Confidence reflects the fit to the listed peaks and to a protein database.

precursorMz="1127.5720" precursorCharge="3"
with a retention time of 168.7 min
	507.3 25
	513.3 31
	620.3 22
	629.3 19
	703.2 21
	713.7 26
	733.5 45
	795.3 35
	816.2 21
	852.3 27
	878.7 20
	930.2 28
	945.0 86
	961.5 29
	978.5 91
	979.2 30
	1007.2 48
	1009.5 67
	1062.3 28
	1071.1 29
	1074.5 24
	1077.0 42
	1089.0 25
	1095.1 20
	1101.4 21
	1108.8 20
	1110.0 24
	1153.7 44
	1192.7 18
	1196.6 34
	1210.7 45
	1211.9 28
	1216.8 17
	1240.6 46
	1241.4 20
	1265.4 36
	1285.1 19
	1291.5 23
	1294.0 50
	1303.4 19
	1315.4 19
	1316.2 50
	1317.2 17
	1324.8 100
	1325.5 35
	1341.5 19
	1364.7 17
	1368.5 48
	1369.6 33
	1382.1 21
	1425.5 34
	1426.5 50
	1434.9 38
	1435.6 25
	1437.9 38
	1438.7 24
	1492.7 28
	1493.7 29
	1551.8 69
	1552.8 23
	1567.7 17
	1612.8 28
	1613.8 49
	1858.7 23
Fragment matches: 507.3 is y2, 620.3 is y3, 733.5 is y4, 961.5 is y6, 1074.5 is y7, 1492.7 is y10, 1858.7 is y14, 930.2 is y14++, 978.5 is y15++, 1007.2 is y16++, 1071.1 is y17++, 1216.8 is y20++, 1265.4 is y21++, 1294.0 is y22++, 1434.9 is y25++, 513.3 is b3, 795.3 is b6, 852.3 is b7, 1240.6 is b11, 1368.5 is b12, 1425.5 is b13, 713.7 is b13++, 945.0 is b18++, 1009.5 is b19++, 1153.7 is b21++, 1210.7 is b22++, 1324.8 is b24++, 1437.9 is b26++, 1241.4 is b11 isotope, 1369.6 is b12 isotope, 1493.7 is y10 isotope
Assignment: [TMT6plex]-GPEGPQGPPGHQGPPGPDEC[Carbamidomethyl]EILDIIMK[TMT6plex]
Estimated probability: 99%
PTMs: a TMT 6/10/11-plex tag on the N-terminus, carbamidomethylation on C20 and a TMT 6/10/11-plex tag on K28; Mass error: -0.1 ppm; Explained intensity: 58%; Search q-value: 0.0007; Source protein: Collagen alpha-1(VI) chain (COL6A1, P12109); Protein positions: 575-602; Measured neutral mass: 3379.694 Da; Residues whose order the peaks leave open: G1-E3, G4-Q6, P9-H11, P15-D18, C20-E21, L23-D24, M27-K28

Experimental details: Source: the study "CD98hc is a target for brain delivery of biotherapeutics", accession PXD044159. Source species: Homo sapiens. Cleavage enzyme: trypsin. The measurements used Orbitrap Fusion as the mass spectrometer and CID for fragmentation. Fragment masses are of low resolution, good to about 0.5 m/z.